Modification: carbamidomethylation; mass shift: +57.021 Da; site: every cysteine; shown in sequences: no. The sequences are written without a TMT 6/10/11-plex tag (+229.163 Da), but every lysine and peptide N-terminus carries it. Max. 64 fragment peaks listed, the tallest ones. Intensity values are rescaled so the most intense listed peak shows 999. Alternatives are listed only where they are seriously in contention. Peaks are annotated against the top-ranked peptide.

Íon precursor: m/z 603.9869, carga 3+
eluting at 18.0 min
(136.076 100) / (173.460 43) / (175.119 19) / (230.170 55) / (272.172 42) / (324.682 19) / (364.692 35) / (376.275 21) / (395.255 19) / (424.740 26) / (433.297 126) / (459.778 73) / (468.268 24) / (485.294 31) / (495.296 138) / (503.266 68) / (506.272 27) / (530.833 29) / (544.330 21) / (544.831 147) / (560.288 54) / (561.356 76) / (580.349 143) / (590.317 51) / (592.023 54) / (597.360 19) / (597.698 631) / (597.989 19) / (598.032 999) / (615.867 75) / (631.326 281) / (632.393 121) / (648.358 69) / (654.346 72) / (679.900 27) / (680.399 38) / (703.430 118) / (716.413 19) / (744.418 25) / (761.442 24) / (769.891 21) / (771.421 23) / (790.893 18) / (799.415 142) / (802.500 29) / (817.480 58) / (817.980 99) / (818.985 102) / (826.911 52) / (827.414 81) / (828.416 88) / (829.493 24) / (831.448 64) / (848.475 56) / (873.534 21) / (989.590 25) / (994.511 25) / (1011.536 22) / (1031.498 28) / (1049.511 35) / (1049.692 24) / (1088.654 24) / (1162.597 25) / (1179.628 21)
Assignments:
ion	m/z
y_1	175.119
y_2	272.172
y_4	485.294
y_5	648.358
y_5(2+)	324.682
y_6	761.442
y_7	848.475
y_7(2+)	424.740
y_8	1011.536
y_8(2+)	506.272
y_10	1179.628
y_10(2+)	590.317
y_12(2+)	654.346
b_3	503.266
b_4	560.288
b_5	631.326
b_7	799.415
b_9	1049.511
b_10	1162.597
b_13(2+)	769.891
y_4-17	468.268
y_6-17	744.418
y_7-17	831.448
y_8-17	994.511
b_9-18	1031.498
a_7	771.421
p-18(3+)	597.989
immonium Y	136.076
cleaved tag	230.170
Peptide candidates: {"GTDGAPAYSIYGRPR": "near certain"}
Elemental formula: C77[13C]4H125N22[15N]O24 | Explained intensity: 29% | Taxon: Homo sapiens

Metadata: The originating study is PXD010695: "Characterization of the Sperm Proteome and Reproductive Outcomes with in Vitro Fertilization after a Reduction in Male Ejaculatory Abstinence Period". The sample was sourced from Homo sapiens. Conditions of this sample: material: sperm from semen; clinical group: normal. Digestion was done with trypsin. Recorded with HCD fragmentation (instrument: Orbitrap Fusion).